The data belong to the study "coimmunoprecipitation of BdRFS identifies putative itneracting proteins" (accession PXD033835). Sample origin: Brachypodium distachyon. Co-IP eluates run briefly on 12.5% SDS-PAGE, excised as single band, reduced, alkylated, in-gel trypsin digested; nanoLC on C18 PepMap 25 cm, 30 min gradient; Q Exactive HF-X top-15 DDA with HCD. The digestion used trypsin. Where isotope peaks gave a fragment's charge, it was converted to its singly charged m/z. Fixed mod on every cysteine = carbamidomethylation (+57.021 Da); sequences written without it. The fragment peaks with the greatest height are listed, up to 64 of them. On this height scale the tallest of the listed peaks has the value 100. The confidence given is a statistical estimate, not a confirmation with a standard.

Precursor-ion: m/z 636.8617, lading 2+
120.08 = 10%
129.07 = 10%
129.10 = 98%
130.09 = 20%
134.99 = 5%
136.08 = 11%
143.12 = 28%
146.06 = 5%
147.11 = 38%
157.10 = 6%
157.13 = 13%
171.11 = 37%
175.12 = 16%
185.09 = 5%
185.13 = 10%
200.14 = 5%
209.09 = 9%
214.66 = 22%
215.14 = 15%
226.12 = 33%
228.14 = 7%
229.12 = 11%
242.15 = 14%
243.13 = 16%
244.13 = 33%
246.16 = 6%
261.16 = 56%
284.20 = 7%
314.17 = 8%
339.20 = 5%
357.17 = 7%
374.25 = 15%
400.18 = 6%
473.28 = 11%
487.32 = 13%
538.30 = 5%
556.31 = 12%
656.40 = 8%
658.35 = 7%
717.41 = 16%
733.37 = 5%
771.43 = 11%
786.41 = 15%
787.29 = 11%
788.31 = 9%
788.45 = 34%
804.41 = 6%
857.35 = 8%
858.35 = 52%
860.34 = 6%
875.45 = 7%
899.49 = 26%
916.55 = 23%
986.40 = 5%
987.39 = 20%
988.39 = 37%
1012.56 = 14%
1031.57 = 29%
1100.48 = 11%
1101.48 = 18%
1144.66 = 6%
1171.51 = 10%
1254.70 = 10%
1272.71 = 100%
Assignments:
mz,ion
129.07,b2
129.10,y1-H2O
130.09,y1-NH3
147.11,y1
242.15,b3
244.13,y2-NH3
261.16,y2
487.32,y4
538.30,b6-H2O
556.31,b6
717.41,y6
771.43,y7-NH3
788.45,y7
899.49,b9
916.55,y8
1012.56,b10
1031.57,y9
1144.66,y10
1272.71,precursor
Putative IDs:
#1 GALDKATEILNK, probability 99%
Mods: none
Calculated monoisotopic mass: 1271.7085 Da
Intensity explained: 49%
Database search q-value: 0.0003
Organism: Brachypodium distachyon
Order not shown by the fragments: G1-A2, T7-E8